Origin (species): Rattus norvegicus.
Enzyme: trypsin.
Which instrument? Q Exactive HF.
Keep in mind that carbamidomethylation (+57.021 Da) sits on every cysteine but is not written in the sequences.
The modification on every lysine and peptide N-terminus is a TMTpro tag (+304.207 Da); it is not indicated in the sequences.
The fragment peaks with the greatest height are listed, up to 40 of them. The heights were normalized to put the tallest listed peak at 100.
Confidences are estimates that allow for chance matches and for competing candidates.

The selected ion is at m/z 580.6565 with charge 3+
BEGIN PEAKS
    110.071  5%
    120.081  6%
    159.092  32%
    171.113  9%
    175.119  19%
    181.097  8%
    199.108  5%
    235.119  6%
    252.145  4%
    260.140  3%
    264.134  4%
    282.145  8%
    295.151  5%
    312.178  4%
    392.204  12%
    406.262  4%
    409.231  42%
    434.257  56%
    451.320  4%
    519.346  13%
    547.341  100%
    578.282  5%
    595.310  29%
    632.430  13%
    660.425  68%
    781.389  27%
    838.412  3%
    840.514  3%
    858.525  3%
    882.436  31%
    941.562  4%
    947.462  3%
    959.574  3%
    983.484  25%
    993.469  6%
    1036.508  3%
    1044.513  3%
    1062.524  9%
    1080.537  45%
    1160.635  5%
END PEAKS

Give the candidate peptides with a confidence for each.
ELIPTTWWPHR
Confidence: confident
Also possible: nothing close

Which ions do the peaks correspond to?
m/z 110.071: imm H
m/z 159.092: imm W
m/z 171.113: int. PT-CO
m/z 175.119: y1
m/z 181.097: int. PT-H2O
m/z 199.108: int. PT
m/z 235.119: int. PH
m/z 295.151: y2-NH3
m/z 312.178: y2
m/z 392.204: y3-NH3
m/z 406.262: a1
m/z 409.231: y3
m/z 434.257: b1
m/z 519.346: a2
m/z 547.341: b2
m/z 578.282: y4-NH3
m/z 595.310: y4
m/z 632.430: a3
m/z 660.425: b3
m/z 781.389: y5
m/z 840.514: b5-H2O
m/z 858.525: b5
m/z 882.436: y6
m/z 941.562: b6-H2O
m/z 959.574: b6
m/z 983.484: y7
m/z 1062.524: y8-H2O
m/z 1080.537: y8

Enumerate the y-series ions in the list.
y1, y2, y3, y4, y5, y6, y7 and y8.